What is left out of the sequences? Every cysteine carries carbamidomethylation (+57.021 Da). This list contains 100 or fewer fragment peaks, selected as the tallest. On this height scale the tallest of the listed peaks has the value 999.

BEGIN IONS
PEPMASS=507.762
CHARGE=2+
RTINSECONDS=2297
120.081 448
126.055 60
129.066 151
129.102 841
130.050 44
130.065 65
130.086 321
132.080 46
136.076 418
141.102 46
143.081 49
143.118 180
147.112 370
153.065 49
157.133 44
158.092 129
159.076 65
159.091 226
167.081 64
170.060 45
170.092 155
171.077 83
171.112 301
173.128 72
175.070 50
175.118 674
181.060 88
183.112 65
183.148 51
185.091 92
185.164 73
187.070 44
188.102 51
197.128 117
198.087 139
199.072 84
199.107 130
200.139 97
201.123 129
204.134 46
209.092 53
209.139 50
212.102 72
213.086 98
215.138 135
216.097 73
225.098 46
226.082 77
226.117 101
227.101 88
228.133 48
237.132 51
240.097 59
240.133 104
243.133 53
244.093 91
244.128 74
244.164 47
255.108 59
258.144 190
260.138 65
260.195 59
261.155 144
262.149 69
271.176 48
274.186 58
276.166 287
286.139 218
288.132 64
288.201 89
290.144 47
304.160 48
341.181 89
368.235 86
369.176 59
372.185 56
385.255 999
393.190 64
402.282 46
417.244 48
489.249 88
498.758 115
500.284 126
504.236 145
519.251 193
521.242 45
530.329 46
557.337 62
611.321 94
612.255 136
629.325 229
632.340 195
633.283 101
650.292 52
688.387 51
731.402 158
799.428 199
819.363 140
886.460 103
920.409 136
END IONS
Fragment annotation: 158.09: y1-NH3; 175.12: y1; 188.10: a2; 198.09: b2-H2O; 199.07: b2-NH3; 216.10: b2; 240.13: internal SGL-H2O; 255.11: b3-H2O; 258.14: internal SGL; 271.18: y2-NH3; 288.20: y2; 369.18: b4-NH3; 385.26: y3; 498.76: precursor-H2O++; 500.28: y4; 612.26: b6-H2O; 629.33: y5; 799.43: y7; 886.46: y8
Sequence: QSGLEDPLR
Reliability: 99%
Next best: none
Modified residues: none
Elemental formula: C42H71N13O16
Backbone bonds with an ion: 7 of 8
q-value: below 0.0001
Protein match: DNA excision repair protein ERCC-8 (Ercc8, Q8CFD5)
Position in protein: 9-17
Observed mass: 1013.509 Da

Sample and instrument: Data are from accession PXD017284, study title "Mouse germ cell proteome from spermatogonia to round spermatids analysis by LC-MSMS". The sample originates from Mus musculus. Sample conditions: material: male germ cells; fraction: fraction 1. Digestion was done with trypsin. The spectra come from Q Exactive HF, and fragmentation was by HCD.